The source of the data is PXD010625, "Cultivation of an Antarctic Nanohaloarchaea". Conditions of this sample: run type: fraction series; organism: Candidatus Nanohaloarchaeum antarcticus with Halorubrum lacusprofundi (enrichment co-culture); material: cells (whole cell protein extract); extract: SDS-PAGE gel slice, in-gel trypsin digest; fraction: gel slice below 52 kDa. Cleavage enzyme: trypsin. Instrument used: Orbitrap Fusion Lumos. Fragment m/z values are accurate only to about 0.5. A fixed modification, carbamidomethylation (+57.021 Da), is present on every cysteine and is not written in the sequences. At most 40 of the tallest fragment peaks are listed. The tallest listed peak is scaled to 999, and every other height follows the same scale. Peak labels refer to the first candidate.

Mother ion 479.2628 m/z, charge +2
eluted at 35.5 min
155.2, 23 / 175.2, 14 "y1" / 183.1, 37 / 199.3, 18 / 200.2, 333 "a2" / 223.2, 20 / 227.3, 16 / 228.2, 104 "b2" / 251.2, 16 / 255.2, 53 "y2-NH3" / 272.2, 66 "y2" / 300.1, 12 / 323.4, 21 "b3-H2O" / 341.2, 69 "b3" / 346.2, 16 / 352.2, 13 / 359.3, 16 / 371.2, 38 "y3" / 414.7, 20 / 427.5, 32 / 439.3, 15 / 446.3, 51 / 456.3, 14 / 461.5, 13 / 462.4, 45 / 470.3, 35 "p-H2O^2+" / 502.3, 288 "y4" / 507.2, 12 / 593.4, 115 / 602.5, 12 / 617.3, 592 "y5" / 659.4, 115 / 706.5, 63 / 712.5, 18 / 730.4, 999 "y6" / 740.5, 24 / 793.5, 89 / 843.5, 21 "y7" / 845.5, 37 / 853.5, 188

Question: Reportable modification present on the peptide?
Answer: No modification to report.

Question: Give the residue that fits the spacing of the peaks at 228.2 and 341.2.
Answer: The step is 113.0; leucine or isoleucine (L/I) has residue mass 113.1 and matches it.

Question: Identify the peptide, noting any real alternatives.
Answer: NLLDMVPR
Assignment confidence: firm
Runners-up: nothing close